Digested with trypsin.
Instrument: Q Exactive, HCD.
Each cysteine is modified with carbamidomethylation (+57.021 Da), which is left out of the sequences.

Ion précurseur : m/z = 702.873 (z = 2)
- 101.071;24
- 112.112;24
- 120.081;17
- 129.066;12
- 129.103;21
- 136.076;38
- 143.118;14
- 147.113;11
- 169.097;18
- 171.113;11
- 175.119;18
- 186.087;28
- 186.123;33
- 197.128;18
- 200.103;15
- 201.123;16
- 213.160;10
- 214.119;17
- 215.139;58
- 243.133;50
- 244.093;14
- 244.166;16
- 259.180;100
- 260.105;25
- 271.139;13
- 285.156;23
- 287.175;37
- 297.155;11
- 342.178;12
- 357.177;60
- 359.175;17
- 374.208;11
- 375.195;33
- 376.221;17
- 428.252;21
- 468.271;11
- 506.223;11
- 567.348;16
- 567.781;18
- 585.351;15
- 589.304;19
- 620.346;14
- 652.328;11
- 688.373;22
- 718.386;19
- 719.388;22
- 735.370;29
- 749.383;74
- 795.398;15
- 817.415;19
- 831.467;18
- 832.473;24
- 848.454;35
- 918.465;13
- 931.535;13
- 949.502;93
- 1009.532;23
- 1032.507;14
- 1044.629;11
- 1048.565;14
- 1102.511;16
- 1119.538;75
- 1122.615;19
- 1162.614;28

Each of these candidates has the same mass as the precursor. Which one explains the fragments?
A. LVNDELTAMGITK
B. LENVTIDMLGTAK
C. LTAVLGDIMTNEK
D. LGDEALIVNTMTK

Option B: LENVTIDMLGTAK. Matched b and y ion counts: 3 for A, 10 for B, 3 for C and 2 for D.

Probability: 0.99
Identified fragments: [(129.103, "y1-H2O"), (147.113, "y1"), (201.123, "y2-NH3"), (215.139, "a2"), (243.133, "b2"), (357.177, "b3"), (376.221, "y4"), (428.252, "int. NVTI"), (620.346, "y6"), (735.370, "y7"), (848.454, "y8"), (949.502, "y9"), (1048.565, "y10"), (1162.614, "y11")]